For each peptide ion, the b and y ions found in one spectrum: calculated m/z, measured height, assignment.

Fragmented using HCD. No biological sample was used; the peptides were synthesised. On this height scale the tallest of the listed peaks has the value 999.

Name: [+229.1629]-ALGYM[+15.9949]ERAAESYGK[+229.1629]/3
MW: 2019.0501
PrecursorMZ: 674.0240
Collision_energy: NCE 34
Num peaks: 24
298.68 50 y3^2
301.21 569 b1
342.20 40 y4^2
376.28 220 y1
414.29 400 b2
433.30 619 y2
471.31 270 b3
533.78 200 b7^2
555.81 579 y8^2
569.30 80 b8^2
596.36 450 y3
604.82 50 b9^2
620.33 250 y9^2
634.38 410 b4
669.34 899 b10^2
683.39 999 y4
712.86 60 b11^2
781.41 160 b5
803.89 130 y12^2
812.44 230 y5
860.43 190 y13^2
883.47 280 y6
910.45 70 b6
954.51 310 y7

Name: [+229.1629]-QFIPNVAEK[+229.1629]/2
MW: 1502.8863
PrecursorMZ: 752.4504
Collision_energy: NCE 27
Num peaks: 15
358.23 340 b1
376.28 220 y1
443.76 30 y6^2
505.30 480 b2
576.36 130 y3
618.38 999 b3
675.42 50 y4
715.43 10 b4
789.47 40 y5
829.48 30 b5
886.52 959 y6
928.55 40 b6
999.58 130 b7
1128.63 50 b8
1146.67 110 y8

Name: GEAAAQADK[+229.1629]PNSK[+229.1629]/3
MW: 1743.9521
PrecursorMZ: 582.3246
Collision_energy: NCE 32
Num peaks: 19
187.07 330 b2
258.11 519 b3
329.15 220 b4
337.71 330 y4^2
376.28 80 y1
400.18 140 b5
463.31 110 y2
516.33 719 y5^2
528.24 40 b6
536.29 40 b9^2
573.85 529 y6^2
577.35 100 y3
609.37 969 y7^2
673.40 999 y8^2
674.40 939 y4
708.91 949 y9^2
744.43 360 y10^2
779.95 260 y11^2
1071.56 80 b9

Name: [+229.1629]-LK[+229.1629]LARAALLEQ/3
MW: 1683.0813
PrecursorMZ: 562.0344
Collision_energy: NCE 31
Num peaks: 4
147.08 749 y1
648.45 250 b8^2
704.99 500 b9^2
769.51 999 b10^2

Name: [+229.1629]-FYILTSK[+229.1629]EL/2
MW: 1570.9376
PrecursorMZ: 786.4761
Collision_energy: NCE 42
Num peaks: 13
377.24 959 b1
540.30 999 b2
618.40 160 y3
653.39 639 b3
656.41 90 b7^2
705.43 230 y4
766.47 310 b4
806.48 320 y5
867.52 150 b5
919.57 260 y6
954.55 40 b6
1032.65 80 y7
1195.71 80 y8

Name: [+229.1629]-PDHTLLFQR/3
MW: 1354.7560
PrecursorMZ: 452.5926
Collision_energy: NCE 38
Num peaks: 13
175.12 250 y1
290.16 460 b3^2
303.18 80 y2
340.68 230 b4^2
397.22 20 b5^2
442.25 999 b2
450.25 380 y3
453.77 10 b6^2
563.33 509 y4
579.31 200 b3
676.41 260 y5
680.36 30 b4
777.46 90 y6

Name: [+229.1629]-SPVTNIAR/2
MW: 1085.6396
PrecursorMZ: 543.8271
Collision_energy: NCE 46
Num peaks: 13
175.12 999 y1
246.16 110 y2
317.20 509 b1
359.24 60 y3
414.26 30 b2
473.28 50 y4
513.32 350 b3
574.33 110 y5
614.37 290 b4
673.40 60 y6
728.41 480 b5
770.45 270 y7
841.50 30 b6